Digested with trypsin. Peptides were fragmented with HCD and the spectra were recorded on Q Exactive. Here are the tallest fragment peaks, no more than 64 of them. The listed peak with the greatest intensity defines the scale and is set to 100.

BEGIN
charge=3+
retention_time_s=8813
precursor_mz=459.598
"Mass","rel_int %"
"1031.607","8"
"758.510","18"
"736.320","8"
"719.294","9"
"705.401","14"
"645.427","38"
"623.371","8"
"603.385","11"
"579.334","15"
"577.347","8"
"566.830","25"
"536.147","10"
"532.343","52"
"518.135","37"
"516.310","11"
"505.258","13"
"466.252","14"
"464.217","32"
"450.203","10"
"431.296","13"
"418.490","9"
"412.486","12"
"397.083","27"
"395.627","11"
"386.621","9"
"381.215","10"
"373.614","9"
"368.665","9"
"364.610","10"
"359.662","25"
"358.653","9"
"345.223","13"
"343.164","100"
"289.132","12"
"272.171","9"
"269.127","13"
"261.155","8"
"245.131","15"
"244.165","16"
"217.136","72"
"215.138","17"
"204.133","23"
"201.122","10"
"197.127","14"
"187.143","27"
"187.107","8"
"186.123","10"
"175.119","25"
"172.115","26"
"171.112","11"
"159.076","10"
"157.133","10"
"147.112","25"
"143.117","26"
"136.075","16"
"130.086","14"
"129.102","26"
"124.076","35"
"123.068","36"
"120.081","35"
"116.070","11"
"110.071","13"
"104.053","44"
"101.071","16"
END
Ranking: {"MLTGTDLLTK(cam)VK": "65%", "MLTGTDLLTKVK(cam)": "5%"}
Same sequence; the site is what is uncertain.
Matched peaks, assuming the first: 147.11 (y1 +K); 431.30 (y3 +K(cam)V); 532.34 (y4 +T); 645.43 (y5 +L); 758.51 (y6 +L); 1031.61 (y9 +GTD); 516.31 (y9^2); 566.83 (y10^2 +T); 623.37 (y11^2 +L); 245.13 (b2 +ML); 129.10 (y1-18); 130.09 (y1-17); 217.14 (a2); 104.05 (Imm-M)